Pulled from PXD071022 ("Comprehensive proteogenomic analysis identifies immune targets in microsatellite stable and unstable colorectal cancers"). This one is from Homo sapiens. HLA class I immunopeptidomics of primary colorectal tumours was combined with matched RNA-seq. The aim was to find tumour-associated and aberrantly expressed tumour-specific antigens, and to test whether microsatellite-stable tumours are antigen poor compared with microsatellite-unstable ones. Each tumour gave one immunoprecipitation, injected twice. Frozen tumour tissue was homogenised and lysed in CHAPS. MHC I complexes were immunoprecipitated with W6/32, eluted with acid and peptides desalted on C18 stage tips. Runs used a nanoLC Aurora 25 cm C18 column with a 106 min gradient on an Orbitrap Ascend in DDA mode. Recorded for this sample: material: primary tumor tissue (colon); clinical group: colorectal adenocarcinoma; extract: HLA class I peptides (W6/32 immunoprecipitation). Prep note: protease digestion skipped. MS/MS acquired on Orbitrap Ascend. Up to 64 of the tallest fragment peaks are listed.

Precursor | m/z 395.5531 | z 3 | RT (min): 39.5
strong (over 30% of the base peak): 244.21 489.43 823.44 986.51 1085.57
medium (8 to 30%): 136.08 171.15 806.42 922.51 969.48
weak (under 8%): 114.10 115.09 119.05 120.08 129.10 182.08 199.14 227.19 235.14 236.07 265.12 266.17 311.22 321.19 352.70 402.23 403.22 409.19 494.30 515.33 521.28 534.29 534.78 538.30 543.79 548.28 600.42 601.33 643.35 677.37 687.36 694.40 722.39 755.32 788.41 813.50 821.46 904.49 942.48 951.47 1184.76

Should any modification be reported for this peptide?
No modifications to list.

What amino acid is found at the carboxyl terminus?
Tyrosine, i.e. Y.

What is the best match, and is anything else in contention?
* VVYERVRTY (confidence 0.99)

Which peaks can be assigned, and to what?
986.51: y7, 1085.57: y8, 823.44: y6, 136.08: imm(Y), 171.15: a2, 969.48: y7-NH3, 806.42: y6-NH3, 694.40: y5, 677.37: y5-NH3, 538.30: y4, 265.12: y2-H2O, 548.28: internal VYER, 199.14: b2, 521.28: y4-NH3, 182.08: y1, 534.29: y8-H2O(2+), 403.22: y6-H2O(2+)

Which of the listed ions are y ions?
y1, y4, y5, y6, y7 and y8.

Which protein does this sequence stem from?
Protein POF1B (POF1B, Q8WVV4), residues 47 to 55.

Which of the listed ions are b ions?
b2.

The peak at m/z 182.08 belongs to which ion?
The signal at m/z 182.08 is annotated y1: the last residue (Y), charge 1+.